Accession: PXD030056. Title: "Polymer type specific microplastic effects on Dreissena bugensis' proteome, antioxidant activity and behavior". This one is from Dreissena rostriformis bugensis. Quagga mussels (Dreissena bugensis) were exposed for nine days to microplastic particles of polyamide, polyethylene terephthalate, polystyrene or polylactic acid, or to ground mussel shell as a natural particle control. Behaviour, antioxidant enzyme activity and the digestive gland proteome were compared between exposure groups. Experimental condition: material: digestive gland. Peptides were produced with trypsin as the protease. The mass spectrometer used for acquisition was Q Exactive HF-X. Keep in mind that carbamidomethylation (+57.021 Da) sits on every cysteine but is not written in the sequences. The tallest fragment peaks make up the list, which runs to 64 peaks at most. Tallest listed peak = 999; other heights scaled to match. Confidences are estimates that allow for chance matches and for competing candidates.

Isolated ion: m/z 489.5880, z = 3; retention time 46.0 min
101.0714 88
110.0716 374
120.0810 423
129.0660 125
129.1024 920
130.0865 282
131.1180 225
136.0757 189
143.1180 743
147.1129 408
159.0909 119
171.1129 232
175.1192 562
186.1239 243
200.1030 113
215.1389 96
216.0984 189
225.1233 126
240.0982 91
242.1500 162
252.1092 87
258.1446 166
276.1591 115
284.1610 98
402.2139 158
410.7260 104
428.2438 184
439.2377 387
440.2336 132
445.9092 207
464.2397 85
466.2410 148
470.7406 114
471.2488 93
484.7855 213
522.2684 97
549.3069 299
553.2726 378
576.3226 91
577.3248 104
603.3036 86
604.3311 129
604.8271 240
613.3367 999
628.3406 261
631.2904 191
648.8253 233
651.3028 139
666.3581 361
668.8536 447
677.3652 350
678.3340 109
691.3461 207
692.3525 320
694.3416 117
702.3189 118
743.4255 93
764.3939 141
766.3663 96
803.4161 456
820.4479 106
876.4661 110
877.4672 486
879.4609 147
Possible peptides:
  AVLENHHISSGFR	very high, 99%
Formula: C64H99N21O19 | Precursor mass error: -0.3 ppm | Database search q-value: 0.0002 | Protein match: Phosphodiesterase (DPMN_183873, A0A9D4DHT7) | Position in protein: 479-491 | Residues whose order the peaks leave open: A1-V2, L3-N5, S10-F12
Ion assignments: immonium H 110.0716; immonium F 120.0810; a2 143.1180; b2 171.1129; y1 175.1192; y7^2+ 402.2139; y4 466.2410; y8^2+ 470.7406; y5 553.2726; y11^2+ 648.8253; y6 666.3581; y7 803.4161